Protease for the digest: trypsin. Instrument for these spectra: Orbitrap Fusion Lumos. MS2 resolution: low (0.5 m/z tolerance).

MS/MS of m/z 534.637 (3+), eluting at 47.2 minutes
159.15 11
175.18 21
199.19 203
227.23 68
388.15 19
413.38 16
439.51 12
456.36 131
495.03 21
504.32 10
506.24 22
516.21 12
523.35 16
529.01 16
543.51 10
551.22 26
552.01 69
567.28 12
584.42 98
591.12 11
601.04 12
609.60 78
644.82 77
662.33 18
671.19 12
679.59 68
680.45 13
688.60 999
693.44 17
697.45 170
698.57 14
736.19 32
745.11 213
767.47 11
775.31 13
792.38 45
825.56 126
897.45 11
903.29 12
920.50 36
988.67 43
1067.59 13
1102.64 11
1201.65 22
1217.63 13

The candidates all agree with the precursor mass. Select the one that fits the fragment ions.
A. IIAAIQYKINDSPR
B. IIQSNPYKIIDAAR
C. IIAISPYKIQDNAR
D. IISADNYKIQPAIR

Option: D; peptide: IISADNYKIQPAIR. The b and y ion matches total 4 for A, 7 for B, 5 for C and 16 for D.

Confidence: 99%
Peak assignments: 688.60 = y12++ | 745.11 = y13++ | 199.19 = a2 | 697.45 = y6 | 456.36 = y4 | 825.56 = y7 | 584.42 = y5 | 609.60 = y10++ | 644.82 = y11++ | 552.01 = y9++ | 227.23 = b2 | 988.67 = y8 | 736.19 = y13-H2O++ | 175.18 = y1 | 495.03 = y8++ | 698.57 = y6 isotope | 1102.64 = y9